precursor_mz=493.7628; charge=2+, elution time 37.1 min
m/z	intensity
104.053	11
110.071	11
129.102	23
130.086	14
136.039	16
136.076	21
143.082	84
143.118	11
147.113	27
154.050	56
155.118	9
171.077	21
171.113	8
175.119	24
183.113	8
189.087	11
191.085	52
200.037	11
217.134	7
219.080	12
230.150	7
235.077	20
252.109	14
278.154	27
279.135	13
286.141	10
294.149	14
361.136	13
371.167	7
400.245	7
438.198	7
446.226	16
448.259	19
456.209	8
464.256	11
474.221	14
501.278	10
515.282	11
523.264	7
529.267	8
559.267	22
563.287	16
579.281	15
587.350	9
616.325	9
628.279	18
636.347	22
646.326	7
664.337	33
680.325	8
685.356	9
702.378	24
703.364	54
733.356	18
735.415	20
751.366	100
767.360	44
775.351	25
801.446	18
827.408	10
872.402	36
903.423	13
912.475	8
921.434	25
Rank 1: NHVLFSNR
ID confidence: 90%
PTMs: none; Chemical formula: C43H67N15O12; Error: +1.7 ppm; Bonds covered: 4 of 7; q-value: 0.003; Source protein: Stress-induced-phosphoprotein 1 (g.37611, A0A1B6GVL5); Location: 37-44; Order not fixed by the main ion series: N1-H2, F5-N7
Peak annotations:
H immonium	110.071
y1	175.119
b2	252.109
y4	523.264
y5	636.347
y6	735.415
Probably co-isolated: SM(+15.99)STDGLMK (2+), giving y1 147.113, y2 278.154, y4 448.259, y5 563.287, y6 664.337, y7 751.366

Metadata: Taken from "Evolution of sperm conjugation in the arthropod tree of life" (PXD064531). Sample conditions: organism: Cuerna striata; material: spermatostyles (pooled from several males); extract: SDS-PAGE gel slice, in-gel tryptic digest; fraction: gel slice 3. The digesting enzyme was trypsin. These spectra were measured on Orbitrap Fusion Lumos.